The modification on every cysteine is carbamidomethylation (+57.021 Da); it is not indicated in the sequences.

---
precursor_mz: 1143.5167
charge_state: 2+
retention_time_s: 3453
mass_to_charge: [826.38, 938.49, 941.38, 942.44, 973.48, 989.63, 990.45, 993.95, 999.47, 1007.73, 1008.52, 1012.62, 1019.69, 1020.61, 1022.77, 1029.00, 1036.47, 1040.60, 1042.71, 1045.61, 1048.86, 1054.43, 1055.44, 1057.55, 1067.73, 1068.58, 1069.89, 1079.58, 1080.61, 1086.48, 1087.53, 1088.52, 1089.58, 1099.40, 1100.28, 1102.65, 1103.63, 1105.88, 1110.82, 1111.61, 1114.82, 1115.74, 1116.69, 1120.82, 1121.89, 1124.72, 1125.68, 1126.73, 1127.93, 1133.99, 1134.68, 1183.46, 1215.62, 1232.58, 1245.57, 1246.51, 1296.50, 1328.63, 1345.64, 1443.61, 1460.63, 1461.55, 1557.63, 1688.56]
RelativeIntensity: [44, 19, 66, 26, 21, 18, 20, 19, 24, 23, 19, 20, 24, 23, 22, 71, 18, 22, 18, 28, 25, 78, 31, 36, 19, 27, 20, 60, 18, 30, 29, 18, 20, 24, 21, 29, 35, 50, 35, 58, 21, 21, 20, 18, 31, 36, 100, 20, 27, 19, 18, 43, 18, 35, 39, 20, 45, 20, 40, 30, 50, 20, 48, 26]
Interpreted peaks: 826.38 y9, 941.38 y10, 942.44 y10 isotope, 973.48 b9-NH3, 990.45 b9, 1029.00 b19++, 1036.47 y11-H2O, 1054.43 y11, 1055.44 y11 isotope, 1057.55 b20++, 1079.58 y20++, 1086.48 b10-NH3, 1103.63 b10, 1134.68 precursor-H2O++, 1183.46 y12, 1232.58 b11, 1296.50 y13, 1328.63 b12-NH3, 1345.64 b12, 1443.61 y14, 1460.63 b13, 1461.55 b13 isotope, 1557.63 y15, 1688.56 y16
Proposed peptide: GALQDLMNM[+15.9949]LELDSSGHLDGPG
Conf.: 80%
Other contenders: GALQDLM[+15.9949]NMLELDSSGHLDGPG - 10%
The site of the modification is ambiguous.
Neutral mass: 2285.019 Da

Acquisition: Sample details: run type: standard; material: synthetic tryptic peptide pool. Instrument: Orbitrap Fusion ETD (fragmentation by CID). Expect fragment mass errors of up to 0.5 m/z. Source: synthetic peptides.